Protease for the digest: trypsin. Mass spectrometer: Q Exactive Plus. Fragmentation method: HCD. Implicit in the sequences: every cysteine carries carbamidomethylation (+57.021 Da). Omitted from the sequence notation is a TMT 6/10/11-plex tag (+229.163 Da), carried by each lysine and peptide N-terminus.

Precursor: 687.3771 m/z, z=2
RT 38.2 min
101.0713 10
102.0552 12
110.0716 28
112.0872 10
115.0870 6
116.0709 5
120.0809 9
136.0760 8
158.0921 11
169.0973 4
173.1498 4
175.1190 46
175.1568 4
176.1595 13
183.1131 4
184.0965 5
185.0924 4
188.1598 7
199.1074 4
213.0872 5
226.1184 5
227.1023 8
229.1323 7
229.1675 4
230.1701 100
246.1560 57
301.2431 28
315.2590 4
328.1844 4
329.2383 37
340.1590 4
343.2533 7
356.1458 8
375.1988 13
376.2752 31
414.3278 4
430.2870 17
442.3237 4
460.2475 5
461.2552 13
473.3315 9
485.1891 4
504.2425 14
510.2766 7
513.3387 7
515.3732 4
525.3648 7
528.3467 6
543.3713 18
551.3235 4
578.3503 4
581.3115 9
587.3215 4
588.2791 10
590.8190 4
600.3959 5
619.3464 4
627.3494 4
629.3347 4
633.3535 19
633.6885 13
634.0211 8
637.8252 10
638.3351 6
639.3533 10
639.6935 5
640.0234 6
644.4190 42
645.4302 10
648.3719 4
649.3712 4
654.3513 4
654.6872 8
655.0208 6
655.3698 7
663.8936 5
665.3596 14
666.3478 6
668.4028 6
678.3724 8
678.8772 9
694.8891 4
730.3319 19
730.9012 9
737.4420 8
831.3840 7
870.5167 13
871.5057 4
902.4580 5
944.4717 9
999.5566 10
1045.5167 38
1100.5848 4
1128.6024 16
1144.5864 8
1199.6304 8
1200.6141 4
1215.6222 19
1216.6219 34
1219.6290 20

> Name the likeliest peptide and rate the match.
#1 VTLTPEEEAR | 0.99

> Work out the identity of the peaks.
immonium E 102.0552, immonium R-NH3 112.0872, y1-NH3 158.0921, y1 175.1190, y2-NH3 229.1323, whole tag 230.1701, y2 246.1560, a1 301.2431, b1 329.2383, internal PEE 356.1458, y3 375.1988, b2 430.2870, internal PEEE 485.1891, y4 504.2425, a3 515.3732, b3-H2O 525.3648, b3 543.3713, b4 644.4190, parent-H2O²⁺ 678.3724, parent-H2O²⁺ iso1 678.8772, y6 730.3319, y7 831.3840, b6 870.5167, y8 944.4717, b7 999.5566, y9 1045.5167, b8 1128.6024, b9 1199.6304